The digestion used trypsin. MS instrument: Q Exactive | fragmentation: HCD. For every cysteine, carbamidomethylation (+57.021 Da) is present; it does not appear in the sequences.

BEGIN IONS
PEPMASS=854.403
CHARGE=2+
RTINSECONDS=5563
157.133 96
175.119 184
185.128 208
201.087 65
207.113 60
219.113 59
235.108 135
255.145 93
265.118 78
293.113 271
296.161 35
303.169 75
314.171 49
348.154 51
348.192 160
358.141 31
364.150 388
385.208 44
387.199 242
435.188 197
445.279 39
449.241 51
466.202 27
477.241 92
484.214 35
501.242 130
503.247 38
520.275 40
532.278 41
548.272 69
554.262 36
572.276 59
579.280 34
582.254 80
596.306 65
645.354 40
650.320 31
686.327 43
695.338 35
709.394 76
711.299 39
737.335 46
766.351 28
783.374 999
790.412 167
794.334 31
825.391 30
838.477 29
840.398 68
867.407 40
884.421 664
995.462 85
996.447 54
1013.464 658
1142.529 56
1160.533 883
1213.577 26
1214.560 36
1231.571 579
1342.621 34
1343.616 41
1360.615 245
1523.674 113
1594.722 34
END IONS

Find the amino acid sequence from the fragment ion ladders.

The precursor ion (m/z 854.403, charge 2+) has a neutral mass of 1706.791 Da.

y fragments, read from the C-terminus, starting with one water and one proton (19.018):
y1 175.119: +156.101 = R
y3 387.199: +212.080 = perhaps D + P (order unknown)
y4 501.242: +114.043 = N
y5 572.276: +71.034 = A
y6 686.327: +114.051 = N
y7 783.374: +97.047 = P
y8 884.421: +101.047 = T
y9 1013.464: +129.043 = E
y10 1160.533: +147.069 = F
y11 1231.571: +71.038 = A
y12 1360.615: +129.044 = E
y13 1523.674: +163.059 = Y
y14 1594.722: +71.048 = A
From the last y ion to the whole peptide (MH+): 113.08 = L/I

b ladder from the N-terminus, baseline proton = 1.007:
b2 185.128: +184.121 = perhaps A + L/I (order unknown)
b3 348.192: +163.064 = Y
b5 548.272: +200.080 = perhaps A + E (order unknown)
b6 695.338: +147.066 = F

Together the steps give LAYEAFETPNAN<gap 212.080>R, with each open stretch written as its mass. L = Leu or Ile.

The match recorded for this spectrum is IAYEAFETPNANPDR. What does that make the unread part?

212.080 Da is PD, whose residues add up to 212.080.
Whole peptide: calculated 1706.790 Da, measured 1706.791.

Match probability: 0.99
Explained peaks: 175.119 (y1); 387.199 (y3); 501.242 (y4); 572.276 (y5); 686.327 (y6); 783.374 (y7); 884.421 (y8); 1013.464 (y9); 1160.533 (y10); 1231.571 (y11); 1360.615 (y12); 1523.674 (y13); 1594.722 (y14); 185.128 (b2); 348.192 (b3); 548.272 (b5); 695.338 (b6); 484.214 (y4-NH3); 554.262 (y5-H2O); 766.351 (y7-NH3); 995.462 (y9-H2O); 996.447 (y9-NH3); 1142.529 (y10-H2O); 157.133 (a2); 520.275 (a5); 201.087 (internal EA); 207.113 (internal AY-CO); 219.113 (internal AF); 235.108 (internal AY); 265.118 (internal YE-CO); 293.113 (internal YE); 348.154 (internal EAF); 364.150 (internal AYE); 435.188 (internal AYEA)